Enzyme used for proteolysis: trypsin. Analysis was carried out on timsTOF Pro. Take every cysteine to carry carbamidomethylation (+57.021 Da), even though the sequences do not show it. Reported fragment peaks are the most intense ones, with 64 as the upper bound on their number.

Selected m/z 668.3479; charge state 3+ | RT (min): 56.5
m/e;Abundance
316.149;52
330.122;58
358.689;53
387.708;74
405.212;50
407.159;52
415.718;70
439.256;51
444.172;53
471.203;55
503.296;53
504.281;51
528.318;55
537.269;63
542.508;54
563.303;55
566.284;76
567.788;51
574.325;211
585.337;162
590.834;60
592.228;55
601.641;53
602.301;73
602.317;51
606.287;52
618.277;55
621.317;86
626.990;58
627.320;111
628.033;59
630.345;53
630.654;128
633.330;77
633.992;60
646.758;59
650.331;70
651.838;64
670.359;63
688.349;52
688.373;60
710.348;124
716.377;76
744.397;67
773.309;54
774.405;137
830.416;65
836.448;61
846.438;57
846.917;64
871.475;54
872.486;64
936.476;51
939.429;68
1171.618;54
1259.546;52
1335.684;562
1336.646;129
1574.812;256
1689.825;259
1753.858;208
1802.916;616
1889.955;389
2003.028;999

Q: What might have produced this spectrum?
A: ISLDSLDKIDEAEAAEKR 0.99

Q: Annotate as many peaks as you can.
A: y4 = 503.30, y5 = 574.33, y7 = 774.41, y7²⁺ = 387.71, y10²⁺ = 566.28, y11²⁺ = 630.35, y13²⁺ = 744.40, y14 = 1574.81, y15 = 1689.83, y16 = 1802.92, y16³⁺ = 601.64, y17 = 1889.96, y17³⁺ = 630.65, b8 = 872.49, y11-H2O²⁺ = 621.32, y17-H2O²⁺ = 936.48, parent = 2003.03, int. SLD = 316.15